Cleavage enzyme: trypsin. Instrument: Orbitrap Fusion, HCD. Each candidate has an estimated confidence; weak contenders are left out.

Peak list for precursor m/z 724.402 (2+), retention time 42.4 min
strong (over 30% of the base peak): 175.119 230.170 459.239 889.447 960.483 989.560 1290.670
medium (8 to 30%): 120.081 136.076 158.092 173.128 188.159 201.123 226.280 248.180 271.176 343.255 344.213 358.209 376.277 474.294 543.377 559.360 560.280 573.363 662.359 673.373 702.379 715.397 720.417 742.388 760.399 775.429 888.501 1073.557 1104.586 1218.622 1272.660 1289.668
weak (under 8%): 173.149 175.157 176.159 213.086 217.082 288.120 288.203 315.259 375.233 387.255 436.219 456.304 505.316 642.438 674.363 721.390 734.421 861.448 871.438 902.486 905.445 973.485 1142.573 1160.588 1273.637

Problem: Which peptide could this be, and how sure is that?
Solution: [TMT6plex]-NDTLSEAISIR, near certain

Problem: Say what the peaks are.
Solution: {"y1-NH3": 158.092, "LS-CO internal": 173.128, "y1": 175.119, "LS internal": 201.123, "DT internal": 217.082, "cleaved tag": 230.170, "y2-NH3": 271.176, "SEA internal": 288.120, "y2": 288.203, "b1": 344.213, "y3-NH3": 358.209, "y3": 375.233, "b2": 459.239, "y5": 559.360, "b3": 560.280, "b4": 673.373, "p-H2O^2+": 715.397, "b5-H2O": 742.388, "b5": 760.399, "y7": 775.429, "a6": 861.448, "b6-H2O": 871.438, "y8": 888.501, "b6": 889.447, "b7": 960.483, "y9": 989.560, "b8": 1073.557, "y10": 1104.586, "b9-H2O": 1142.573, "b9": 1160.588}

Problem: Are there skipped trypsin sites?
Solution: It has none.

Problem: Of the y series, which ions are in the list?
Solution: y1, y2, y3, y5, y7, y8, y9 and y10.

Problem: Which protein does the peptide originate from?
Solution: Receptor-type tyrosine-protein phosphatase epsilon (PTPRE, P23469), residues 557 to 567.